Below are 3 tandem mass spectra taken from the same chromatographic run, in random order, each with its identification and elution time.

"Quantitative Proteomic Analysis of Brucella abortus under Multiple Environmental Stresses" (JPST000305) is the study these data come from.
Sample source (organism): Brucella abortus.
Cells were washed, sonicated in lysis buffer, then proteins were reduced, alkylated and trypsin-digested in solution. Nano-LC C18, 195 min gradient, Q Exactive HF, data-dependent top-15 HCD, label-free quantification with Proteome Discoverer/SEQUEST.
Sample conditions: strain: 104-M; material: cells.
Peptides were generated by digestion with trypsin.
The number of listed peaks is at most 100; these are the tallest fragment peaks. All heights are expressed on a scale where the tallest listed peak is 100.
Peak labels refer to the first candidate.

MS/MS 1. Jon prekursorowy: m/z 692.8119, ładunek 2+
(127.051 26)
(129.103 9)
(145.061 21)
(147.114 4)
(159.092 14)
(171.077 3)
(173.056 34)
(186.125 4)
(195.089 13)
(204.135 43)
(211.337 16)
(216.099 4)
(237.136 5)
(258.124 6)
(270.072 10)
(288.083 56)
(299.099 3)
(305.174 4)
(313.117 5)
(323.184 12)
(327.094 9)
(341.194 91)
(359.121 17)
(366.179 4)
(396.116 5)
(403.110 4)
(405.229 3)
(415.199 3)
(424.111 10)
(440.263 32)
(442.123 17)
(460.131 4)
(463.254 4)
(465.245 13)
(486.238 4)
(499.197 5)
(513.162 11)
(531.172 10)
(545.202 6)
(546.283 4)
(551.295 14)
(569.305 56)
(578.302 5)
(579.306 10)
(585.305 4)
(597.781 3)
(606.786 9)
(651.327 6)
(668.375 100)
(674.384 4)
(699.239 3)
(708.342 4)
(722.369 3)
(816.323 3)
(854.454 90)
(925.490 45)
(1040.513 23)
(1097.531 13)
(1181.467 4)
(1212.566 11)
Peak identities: 129.103 (y1-18); 145.061 (a2); 147.114 (y1); 159.092 (imm W); 173.056 (b2); 186.125 (y2-18); 195.089 (internal-HG); 204.135 (y2); 237.136 (internal-VH); 258.124 (internal-AW); 270.072 (b3-18); 288.083 (b3); 323.184 (y3-18); 327.094 (b4-18); 341.194 (y3); 359.121 (internal-N(deam)GDA); 366.179 (internal-EVH); 403.110 (internal-DN(deam)GD); 415.199 (internal-WVE); 440.263 (y4); 442.123 (b5-18); 460.131 (b5); 463.254 (y8(2+)); 465.245 (internal-VEVH); 486.238 (internal-AWVE); 513.162 (b6-18); 531.172 (b6); 551.295 (y5-18); 569.305 (y5); 597.781 (y11-18(2+)); 606.786 (y11(2+)); 668.375 (y6); 699.239 (b7-18); 816.323 (b8); 854.454 (y7); 925.490 (y8); 1040.513 (y9); 1097.531 (y10); 1212.566 (y11)
Best match: GDN(deam)GDAWVEVHGK, 0.99
Recorded at 33.2 min

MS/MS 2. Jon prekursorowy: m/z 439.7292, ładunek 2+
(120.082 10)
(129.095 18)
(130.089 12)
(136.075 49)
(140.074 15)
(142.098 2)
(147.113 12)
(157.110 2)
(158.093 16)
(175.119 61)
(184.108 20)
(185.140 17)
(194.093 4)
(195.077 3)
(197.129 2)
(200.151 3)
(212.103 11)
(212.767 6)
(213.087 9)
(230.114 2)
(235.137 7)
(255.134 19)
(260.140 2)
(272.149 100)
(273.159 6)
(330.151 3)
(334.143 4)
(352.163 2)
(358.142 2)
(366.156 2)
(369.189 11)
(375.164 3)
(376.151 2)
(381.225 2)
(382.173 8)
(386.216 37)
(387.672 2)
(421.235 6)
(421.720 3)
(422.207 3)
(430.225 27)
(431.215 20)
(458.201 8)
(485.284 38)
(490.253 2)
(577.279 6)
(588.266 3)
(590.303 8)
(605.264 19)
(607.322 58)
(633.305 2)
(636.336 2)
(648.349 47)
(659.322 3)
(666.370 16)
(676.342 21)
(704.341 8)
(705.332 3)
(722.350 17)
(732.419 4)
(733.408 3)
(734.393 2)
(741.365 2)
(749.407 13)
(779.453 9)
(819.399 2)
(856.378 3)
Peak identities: 120.082 (imm F); 157.110 (y1-18); 158.093 (y1-17); 175.119 (y1); 334.143 (internal-GEF); 431.215 (prec-17(2+)); 458.201 (b4); 577.279 (a5); 605.264 (b5); 607.322 (y5); 676.342 (a6); 704.341 (b6); 722.350 (y6)
Best match: RN(deam)GEFVR, 0.99
Recorded at 17.3 min

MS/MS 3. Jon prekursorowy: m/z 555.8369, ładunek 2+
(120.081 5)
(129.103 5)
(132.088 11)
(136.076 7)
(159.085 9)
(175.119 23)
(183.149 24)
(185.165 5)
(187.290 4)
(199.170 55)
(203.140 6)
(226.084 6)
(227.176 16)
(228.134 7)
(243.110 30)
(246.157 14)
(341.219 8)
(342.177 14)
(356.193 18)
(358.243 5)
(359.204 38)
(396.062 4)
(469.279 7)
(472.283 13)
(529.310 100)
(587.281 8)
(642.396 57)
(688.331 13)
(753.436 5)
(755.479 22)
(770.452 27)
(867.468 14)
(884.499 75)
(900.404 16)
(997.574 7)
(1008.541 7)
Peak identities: 175.119 (y1); 227.176 (b2); 228.134 (internal-LN); 243.110 (internal-NQ); 341.219 (b3); 342.177 (y3-17); 356.193 (internal-LNQ); 359.204 (y3); 469.279 (b4); 472.283 (y4); 529.310 (y5); 642.396 (y6); 753.436 (y7-17); 770.452 (y7); 867.468 (y8-17); 884.499 (y8); 997.574 (y9)
Best match: ILNQIGLPSR, 0.99
Recorded at 45.7 min